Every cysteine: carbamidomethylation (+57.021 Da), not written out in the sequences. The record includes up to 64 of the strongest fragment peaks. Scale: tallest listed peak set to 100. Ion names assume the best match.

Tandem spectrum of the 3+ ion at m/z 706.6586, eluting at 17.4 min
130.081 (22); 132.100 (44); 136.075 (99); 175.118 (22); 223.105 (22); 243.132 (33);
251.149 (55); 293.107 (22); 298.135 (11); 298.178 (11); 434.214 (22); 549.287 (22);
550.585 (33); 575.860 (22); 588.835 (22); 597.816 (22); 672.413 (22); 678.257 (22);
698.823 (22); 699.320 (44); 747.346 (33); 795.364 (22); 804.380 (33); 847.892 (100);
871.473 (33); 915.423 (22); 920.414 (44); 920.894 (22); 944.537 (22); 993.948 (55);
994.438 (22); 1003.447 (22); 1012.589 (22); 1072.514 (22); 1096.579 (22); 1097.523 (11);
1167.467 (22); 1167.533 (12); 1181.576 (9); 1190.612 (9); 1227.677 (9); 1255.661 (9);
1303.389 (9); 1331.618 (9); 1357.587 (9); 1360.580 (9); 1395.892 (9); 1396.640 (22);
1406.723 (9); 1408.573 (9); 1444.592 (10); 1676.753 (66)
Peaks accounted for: {"y1": 132.100, "imm(Y)": 136.075, "y2-H2O": 243.132, "b2": 251.149, "b12^2": 698.823, "b13^2": 747.346, "b14-H2O^2": 795.364, "b14^2": 804.380, "b15^2": 847.892, "b16-H2O^2": 920.414, "b16-NH3^2": 920.894, "b17^2": 993.948, "y17-NH3^2": 994.438, "b12": 1396.640, "b15-H2O": 1676.753}
Call: LHEETEGLRSEDPNSYEI, probability 0.90
Chemical formula: C89H136N24O36
Calculated monoisotopic mass: 2116.9549 Da
Measured neutral mass: 2116.954 Da

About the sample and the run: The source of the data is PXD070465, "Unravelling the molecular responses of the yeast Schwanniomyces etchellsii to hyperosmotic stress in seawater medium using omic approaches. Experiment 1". The proteins were cleaved with trypsin. MS instrument: TripleTOF 6600+.